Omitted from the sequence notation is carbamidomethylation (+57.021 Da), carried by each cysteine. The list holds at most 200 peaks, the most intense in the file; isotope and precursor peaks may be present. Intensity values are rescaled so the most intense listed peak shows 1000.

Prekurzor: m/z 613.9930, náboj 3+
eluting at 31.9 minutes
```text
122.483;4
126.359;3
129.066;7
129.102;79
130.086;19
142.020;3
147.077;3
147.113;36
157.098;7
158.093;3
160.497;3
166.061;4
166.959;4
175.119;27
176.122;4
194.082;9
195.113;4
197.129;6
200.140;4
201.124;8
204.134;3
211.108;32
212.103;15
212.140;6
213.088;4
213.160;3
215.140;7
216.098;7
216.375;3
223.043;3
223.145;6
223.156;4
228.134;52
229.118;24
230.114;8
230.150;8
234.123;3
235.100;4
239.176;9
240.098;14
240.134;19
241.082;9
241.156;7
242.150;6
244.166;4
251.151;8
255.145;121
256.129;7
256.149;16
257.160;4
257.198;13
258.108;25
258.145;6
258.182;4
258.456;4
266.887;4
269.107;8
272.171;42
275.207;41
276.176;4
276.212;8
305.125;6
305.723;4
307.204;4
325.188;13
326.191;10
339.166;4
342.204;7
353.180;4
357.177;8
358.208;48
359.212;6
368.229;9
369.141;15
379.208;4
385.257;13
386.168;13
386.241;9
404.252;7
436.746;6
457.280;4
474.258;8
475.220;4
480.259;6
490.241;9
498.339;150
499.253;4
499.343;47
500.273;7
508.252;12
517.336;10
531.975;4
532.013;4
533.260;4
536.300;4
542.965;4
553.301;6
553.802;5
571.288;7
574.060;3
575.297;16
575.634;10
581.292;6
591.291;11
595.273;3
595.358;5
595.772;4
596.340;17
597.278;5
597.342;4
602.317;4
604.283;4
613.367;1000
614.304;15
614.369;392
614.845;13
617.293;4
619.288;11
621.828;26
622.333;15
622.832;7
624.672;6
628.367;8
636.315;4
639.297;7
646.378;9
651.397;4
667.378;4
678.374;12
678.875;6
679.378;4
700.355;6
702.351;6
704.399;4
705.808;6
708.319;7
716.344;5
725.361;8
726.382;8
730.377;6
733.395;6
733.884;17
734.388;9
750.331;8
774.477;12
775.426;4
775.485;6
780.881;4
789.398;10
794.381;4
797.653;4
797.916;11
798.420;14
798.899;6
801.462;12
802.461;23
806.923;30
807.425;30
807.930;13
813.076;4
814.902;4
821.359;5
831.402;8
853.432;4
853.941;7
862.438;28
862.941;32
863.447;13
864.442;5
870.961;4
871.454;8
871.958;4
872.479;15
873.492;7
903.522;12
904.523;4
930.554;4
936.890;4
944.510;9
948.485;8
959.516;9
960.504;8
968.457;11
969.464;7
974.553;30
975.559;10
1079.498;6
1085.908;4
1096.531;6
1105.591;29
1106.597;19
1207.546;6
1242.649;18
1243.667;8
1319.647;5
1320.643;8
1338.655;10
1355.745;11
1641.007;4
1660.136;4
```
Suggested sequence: VQEQLHMAEKELEKK (prob. 99%)
Molecular formula: C79H134N22O26S
Theoretical neutral mass: 1838.9560 Da
Error: +0.6 ppm
Protein: Leucine zipper transcription factor-like protein 1 (LZTFL1, Q9NQ48)
Protein's organism: Homo sapiens
Neutral mass: 1838.957 Da
Order taken from the database: none
Identified fragments:
y1-H2O	129.102
b2	228.134
y2	275.207
y1	147.113
b2-NH3	211.108
y14-NH3++ M+1	862.941
y13++ M+1	807.425
y8	974.553
y13++	806.923
y9	1105.591
y14-NH3++	862.438
y10++	621.828
y9 M+1	1106.597
y1-NH3	130.086
y10	1242.649
y12-NH3++	733.884
y10++ M+1	622.333
y13-NH3++	798.420
y14-NH3++ M+2	863.447
QEQ internal	386.168
y2-H2O	257.198
y13++ M+2	807.930
y7	903.522
y6	774.477
y11++	678.374
EQLH internal	508.252
y13-H2O++	797.916
y11	1355.745
y4	517.336
y8 M+1	975.559
y5	646.378
y12-NH3++ M+1	734.388
y3-H2O	386.241
b3	357.177
y2 M+1	276.212
y5-H2O	628.367
EKEL internal	500.273
y10++ M+2	622.832
y3	404.252
y11++ M+1	678.875
y9++	553.301
b5-NH3	581.292
y6 M+1	775.485
y12-H2O++	733.395
y9++ M+1	553.802
b3-H2O	339.166
y7 M+1	904.523
y14++	870.961
QEQL internal	499.253
a2	200.140
y11++ M+2	679.378
QLH internal	379.208
y2-NH3	258.182

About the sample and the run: The sample derives from Homo sapiens. Sample conditions: clinical group: histologically normal; time: fetal; material: ovary; extract: basic reversed-phase peptide fractionation; method: basic reversed-phase fractionation, LTQ Orbitrap Elite; fraction: 13. The peptides result from digestion with trypsin. Fragmentation method: HCD.